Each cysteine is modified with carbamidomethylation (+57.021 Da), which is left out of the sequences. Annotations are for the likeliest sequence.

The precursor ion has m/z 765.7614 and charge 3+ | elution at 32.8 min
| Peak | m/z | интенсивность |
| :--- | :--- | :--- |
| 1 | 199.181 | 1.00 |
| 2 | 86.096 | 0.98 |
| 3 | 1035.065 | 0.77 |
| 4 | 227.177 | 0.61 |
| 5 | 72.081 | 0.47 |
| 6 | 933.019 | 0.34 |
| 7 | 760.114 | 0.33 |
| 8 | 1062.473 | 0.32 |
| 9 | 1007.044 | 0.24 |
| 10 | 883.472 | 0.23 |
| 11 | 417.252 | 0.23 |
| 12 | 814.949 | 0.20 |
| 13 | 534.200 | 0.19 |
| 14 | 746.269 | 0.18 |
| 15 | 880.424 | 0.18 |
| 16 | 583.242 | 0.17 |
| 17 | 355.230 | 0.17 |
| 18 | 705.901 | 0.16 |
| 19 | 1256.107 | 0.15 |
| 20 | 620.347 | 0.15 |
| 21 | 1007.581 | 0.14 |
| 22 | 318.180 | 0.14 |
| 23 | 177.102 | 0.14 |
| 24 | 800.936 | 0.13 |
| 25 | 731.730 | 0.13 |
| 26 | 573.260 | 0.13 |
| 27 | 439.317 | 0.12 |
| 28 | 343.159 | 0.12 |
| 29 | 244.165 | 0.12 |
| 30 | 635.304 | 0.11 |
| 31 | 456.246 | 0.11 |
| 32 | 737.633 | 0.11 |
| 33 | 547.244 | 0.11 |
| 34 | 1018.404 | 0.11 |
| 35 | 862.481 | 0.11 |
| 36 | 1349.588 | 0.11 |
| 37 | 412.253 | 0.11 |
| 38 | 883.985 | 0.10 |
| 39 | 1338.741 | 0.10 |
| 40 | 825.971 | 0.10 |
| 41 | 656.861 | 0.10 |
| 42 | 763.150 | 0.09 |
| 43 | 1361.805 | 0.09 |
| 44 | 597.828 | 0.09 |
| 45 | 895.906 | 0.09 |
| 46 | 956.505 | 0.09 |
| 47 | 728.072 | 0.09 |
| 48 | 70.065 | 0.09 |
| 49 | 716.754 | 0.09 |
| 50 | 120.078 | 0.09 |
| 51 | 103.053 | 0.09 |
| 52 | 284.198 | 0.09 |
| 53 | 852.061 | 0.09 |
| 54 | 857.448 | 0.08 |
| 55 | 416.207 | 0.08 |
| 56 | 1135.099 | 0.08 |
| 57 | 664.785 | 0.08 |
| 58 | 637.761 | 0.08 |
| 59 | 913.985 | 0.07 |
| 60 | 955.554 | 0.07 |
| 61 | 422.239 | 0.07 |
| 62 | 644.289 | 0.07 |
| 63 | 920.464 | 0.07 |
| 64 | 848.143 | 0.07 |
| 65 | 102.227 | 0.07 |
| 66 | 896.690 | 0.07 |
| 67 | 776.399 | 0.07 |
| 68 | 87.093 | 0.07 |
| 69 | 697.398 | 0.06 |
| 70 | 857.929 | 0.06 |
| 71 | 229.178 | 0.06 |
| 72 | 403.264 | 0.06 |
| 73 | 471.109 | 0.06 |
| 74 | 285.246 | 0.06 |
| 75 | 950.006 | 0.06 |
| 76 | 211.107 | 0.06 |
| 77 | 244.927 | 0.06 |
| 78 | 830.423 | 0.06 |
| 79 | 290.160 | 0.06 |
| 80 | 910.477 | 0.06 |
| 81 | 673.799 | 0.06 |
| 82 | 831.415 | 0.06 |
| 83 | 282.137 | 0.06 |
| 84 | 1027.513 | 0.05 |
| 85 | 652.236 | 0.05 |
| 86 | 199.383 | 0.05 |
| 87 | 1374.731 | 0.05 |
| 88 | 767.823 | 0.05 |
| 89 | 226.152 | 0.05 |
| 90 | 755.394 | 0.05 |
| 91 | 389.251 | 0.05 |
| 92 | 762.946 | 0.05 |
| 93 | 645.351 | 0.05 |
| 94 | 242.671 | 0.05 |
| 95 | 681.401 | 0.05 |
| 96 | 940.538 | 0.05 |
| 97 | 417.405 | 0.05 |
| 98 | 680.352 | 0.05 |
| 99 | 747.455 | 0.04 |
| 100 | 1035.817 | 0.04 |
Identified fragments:
| m/z | ion |
|---|---|
| 244.17 | y2 +PK |
| 955.55 | y9 |
| 620.35 | y11++ +HF |
| 1338.74 | y12 +V |
| 825.97 | y15++ +QLA |
| 883.47 | y16++ +D |
| 933.02 | y17++ +V |
| 1035.07 | y19++ +GF |
| 728.07 | y20+++ +I |
| 227.18 | b2 +LI |
| 284.20 | b3 +G |
| 645.35 | b6 +FVD |
| 755.39 | b7-H2O |
| 199.18 | a2 |
| 318.18 | int(IGF) |
| 343.16 | int(VDQ) |
| 412.25 | int(QLAV) |
| 417.25 | int(IGFV) |
| 456.25 | int(VDQL) |
| 70.07 | Imm-P |
| 72.08 | Imm-V |
| 86.10 | Imm-L/I |
| 120.08 | Imm-F |
Best hit: LIGFVDQLAVHFSQVGNLIPK (probable, 90%)
PTMs: none; Molecular formula: C108H171N27O28; Theoretical neutral mass: 2294.2787 Da; Bond coverage: 10 of 20; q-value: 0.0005; Protein match: Dynein axonemal intermediate chain 1 (DNAI1, A0A9L0SDC8); Position in protein: 87-107; Organism: Equus caballus; Precursor neutral mass: 2294.262 Da; Residues the ladder does not order: Q7-A9, H11-F12, S13-I19, P20-K21

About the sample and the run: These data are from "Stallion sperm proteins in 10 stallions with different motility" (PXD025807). Sample species: Equus caballus. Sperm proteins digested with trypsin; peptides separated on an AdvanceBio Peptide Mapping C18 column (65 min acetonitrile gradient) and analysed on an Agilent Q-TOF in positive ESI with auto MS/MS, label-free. Experimental condition: material: spermatozoa; method: reversed-phase UHPLC, positive ESI, Q-TOF, auto MS/MS, label-free. Digestion was done with trypsin. Fragmented using CID.